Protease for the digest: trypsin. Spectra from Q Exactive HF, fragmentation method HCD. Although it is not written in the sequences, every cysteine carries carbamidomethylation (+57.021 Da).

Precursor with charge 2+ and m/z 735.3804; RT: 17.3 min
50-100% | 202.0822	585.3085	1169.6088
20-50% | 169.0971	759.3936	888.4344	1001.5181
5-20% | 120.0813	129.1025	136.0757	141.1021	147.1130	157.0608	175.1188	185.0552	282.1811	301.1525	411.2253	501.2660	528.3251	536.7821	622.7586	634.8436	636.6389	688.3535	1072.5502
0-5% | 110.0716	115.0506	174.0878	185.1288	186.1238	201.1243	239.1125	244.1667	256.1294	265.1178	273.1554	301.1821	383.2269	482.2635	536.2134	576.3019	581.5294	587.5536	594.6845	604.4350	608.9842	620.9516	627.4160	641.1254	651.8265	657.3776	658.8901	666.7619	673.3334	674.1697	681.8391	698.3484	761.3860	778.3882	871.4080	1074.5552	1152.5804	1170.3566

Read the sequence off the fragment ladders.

Precursor neutral mass is 1468.746 Da (m/z 735.3804, charge state 2+).

y series | from C-terminus | start H2O + H+ (19.018):
y1 175.1188: +156.1010 = R
y ion 528.3251: +353.2063 = a stretch of undetermined residues
y ion 688.3535: +160.0284 = C(+57.02)
y ion 759.3936: +71.0401 = A
y ion 888.4344: +129.0408 = E
y ion 1001.5181: +113.0837 = L/I
y ion 1072.5502: +71.0321 = A
y ion 1169.6088: +97.0586 = P
Remainder from the last y ion to MH+: 300.14 = a stretch of undetermined residues

From a start of one proton (1.007), the b ions read from the N-terminal end:
b2 202.0822: +201.0749 = a mass that would fit N + S
b3 301.1525: +99.0703 = V

The steps fix [201.0749]VPALEAC[353.2063]R, where a mass stands for residues that they leave open. I and L are not distinguished.

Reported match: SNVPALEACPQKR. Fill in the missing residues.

- SN: calculated 201.075, observed 201.0749
- PQK: calculated 353.206, observed 353.2063
Calculated mass 1468.746 Da; observed 1468.746 Da.

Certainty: 99%
Annotated peaks: 141.10 [internal PA-CO], 169.10 [internal PA], 174.09 [a2], 175.12 [y1], 185.06 [b2-NH3], 185.13 [internal AL], 202.08 [b2], 273.16 [a3], 282.18 [internal PAL], 301.15 [b3], 411.23 [internal PALE], 482.26 [internal PALEA], 501.27 [y8^2+], 528.33 [y4], 536.78 [y9^2+], 576.30 [y10-H2O^2+], 585.31 [y10^2+], 634.84 [y11^2+], 688.35 [y5], 759.39 [y6], 871.41 [y7-NH3], 888.43 [y7], 1001.52 [y8], 1072.55 [y9], 1152.58 [y10-NH3], 1169.61 [y10]